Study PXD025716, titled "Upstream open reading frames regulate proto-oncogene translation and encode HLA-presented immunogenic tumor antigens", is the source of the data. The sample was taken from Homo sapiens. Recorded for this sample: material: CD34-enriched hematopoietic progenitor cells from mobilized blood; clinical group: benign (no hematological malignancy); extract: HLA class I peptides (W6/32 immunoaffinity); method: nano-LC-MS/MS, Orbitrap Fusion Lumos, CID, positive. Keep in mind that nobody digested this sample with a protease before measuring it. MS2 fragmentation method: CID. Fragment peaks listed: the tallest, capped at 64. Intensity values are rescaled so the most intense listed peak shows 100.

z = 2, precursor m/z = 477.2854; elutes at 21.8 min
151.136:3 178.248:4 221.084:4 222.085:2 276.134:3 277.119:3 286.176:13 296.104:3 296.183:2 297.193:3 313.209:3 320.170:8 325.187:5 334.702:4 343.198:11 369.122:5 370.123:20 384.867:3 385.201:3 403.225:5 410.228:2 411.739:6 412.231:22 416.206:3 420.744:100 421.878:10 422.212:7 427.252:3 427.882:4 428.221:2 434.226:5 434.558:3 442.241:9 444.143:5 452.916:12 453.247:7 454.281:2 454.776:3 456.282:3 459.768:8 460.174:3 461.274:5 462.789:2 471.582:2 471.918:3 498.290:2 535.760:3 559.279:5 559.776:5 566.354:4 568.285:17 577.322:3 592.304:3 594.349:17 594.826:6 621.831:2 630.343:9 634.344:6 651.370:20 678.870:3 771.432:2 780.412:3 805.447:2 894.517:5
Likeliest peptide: RRNALGPGL
Match probability: 0.99
PTMs: none
Monoisotopic mass: 952.5566 Da
Backbone bonds with an ion: 6 of 8
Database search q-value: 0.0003
Protein match: Leucine-rich repeat-containing protein 47 (LRRC47, Q8N1G4)
Protein positions: 83-91
Neutral mass: 952.556 Da
Residues the ladder does not order: P7-G8
Annotation:
* 286.176 = y3
* 296.183 = b2-NH3
* 313.209 = b2
* 325.187 = y4-H2O
* 334.702 = b6++
* 343.198 = y4
* 403.225 = b8-NH3++
* 410.228 = b3-NH3
* 411.739 = b8++
* 427.252 = b3
* 456.282 = y5
* 498.290 = b4
* 594.349 = b5-NH3
* 651.370 = b6-NH3
* 805.447 = b8-NH3